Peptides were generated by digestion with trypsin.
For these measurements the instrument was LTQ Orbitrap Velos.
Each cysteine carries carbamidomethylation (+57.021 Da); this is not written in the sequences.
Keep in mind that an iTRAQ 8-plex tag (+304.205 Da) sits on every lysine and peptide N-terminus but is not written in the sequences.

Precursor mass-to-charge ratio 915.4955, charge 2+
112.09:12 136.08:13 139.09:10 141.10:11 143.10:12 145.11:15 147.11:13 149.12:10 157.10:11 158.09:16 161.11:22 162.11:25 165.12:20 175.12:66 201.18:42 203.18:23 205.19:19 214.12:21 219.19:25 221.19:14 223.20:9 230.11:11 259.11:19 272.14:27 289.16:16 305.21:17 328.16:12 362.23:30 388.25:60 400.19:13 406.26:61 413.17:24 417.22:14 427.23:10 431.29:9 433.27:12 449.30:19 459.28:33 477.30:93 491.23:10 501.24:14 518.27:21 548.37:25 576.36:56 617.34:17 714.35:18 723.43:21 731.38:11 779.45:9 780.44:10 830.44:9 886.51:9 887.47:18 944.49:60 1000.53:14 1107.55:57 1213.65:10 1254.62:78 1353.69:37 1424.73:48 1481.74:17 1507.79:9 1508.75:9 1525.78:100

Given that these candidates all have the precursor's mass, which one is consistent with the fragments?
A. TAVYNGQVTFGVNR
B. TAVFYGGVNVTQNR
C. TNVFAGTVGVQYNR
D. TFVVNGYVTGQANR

TAVFYGGVNVTQNR, candidate B.

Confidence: 99%
Peak labels:
mz,ion
175.12,y1
289.16,y2
417.22,y3
518.27,y4
617.34,y5
731.38,y6
830.44,y7
887.47,y8
944.49,y9
1107.55,y10
1254.62,y11
1353.69,y12
1424.73,y13
406.26,b1
477.30,b2
576.36,b3
723.43,b4
886.51,b5
1000.53,b7
1213.65,b9
158.09,y1-NH3
272.14,y2-NH3
400.19,y3-NH3
501.24,y4-NH3
714.35,y6-NH3
459.28,b2-H2O
449.30,a2
548.37,a3
157.10,GV internal
214.12,VN internal
230.11,TQ internal
328.16,GGVN internal
112.09,imm R-NH3
136.08,imm Y
305.21,cleaved tag